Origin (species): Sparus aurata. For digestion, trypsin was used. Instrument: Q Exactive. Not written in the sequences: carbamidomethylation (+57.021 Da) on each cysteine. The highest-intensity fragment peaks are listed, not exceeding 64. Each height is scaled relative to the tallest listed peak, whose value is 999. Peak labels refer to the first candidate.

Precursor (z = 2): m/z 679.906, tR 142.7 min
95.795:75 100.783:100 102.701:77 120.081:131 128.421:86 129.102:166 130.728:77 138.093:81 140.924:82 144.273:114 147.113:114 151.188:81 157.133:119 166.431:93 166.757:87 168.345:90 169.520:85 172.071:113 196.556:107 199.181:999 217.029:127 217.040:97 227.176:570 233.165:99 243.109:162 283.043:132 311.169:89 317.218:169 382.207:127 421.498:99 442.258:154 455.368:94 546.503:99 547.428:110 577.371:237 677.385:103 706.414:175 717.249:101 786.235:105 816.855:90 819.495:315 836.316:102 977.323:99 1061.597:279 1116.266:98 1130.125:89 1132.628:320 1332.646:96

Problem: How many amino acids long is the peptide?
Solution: Its length is 13 residues.

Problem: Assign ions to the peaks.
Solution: y1+ (147.11), y3+ (317.22), y5+ (577.37), y6+ (706.41), y7+ (819.50), y10+ (1061.60), y11+ (1132.63), b2+ (227.18), y1-H2O+ (129.10), a2+ (199.18), int. GN (172.07), int. AGN (243.11), Imm-F (120.08)

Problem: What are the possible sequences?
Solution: LLAGNALEFLGLK
Assignment confidence: 0.99
Other possibilities: none in contention